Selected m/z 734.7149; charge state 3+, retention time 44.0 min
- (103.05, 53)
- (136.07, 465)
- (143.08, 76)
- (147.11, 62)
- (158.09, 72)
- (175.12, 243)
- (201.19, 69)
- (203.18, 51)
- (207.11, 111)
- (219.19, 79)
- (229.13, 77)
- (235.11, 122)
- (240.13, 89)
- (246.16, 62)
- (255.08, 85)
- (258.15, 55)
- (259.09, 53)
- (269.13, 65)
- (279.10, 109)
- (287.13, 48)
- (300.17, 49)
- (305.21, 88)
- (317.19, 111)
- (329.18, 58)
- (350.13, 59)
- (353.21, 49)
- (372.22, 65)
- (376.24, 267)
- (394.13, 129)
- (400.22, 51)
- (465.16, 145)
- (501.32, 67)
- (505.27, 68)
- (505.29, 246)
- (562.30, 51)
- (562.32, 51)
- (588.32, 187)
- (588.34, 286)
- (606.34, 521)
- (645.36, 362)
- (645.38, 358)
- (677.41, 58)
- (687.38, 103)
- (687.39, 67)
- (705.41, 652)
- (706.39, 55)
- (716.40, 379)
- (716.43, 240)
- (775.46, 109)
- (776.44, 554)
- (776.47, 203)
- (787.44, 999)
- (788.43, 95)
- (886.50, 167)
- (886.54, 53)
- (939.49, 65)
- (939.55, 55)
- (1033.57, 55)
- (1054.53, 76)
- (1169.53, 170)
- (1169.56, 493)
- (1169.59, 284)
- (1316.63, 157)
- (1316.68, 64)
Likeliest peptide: [+304.2054]-AETVAYDDFVAAGSLAAAR
ID confidence: 0.99
Formula: C90[13C]7H152N25[15N]O32
Error: -1.9 ppm
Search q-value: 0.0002
Order taken from the database: Y6-D7, S14-A16
Fragment ions: 136.07: immonium Y | 143.08: internal-AA | 158.09: y(1)-NH3 | 175.12: y(1) | 207.11: internal-AY-CO | 229.13: y(2)-NH3 | 235.11: internal-AY | 246.16: y(2) | 279.10: internal-YD | 287.13: internal-AAGS | 300.17: y(3)-NH3 | 317.19: y(3) | 329.18: internal-AGSL | 350.13: internal-AYD | 376.24: b(1) | 465.16: internal-AYDD | 505.29: b(2) | 588.32: b(3)-H2O | 588.34: y(6) | 606.34: b(3) | 645.36: y(7) | 677.41: a(4) | 687.39: b(4)-H2O | 705.41: b(4) | 716.40: y(8) | 776.44: b(5) | 787.44: y(9) | 886.50: y(10) | 1033.57: y(11) | 1054.53: b(7) | 1169.56: b(8) | 1316.63: b(9)

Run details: Organism(s): Arachis hypogaea. The sample: run type: fraction series; material: shell; extract: high-pH reversed-phase peptide fraction; itraq channels: mixed treatment conditions. Proteolytic enzyme: trypsin. Instrument: TripleTOF 5600.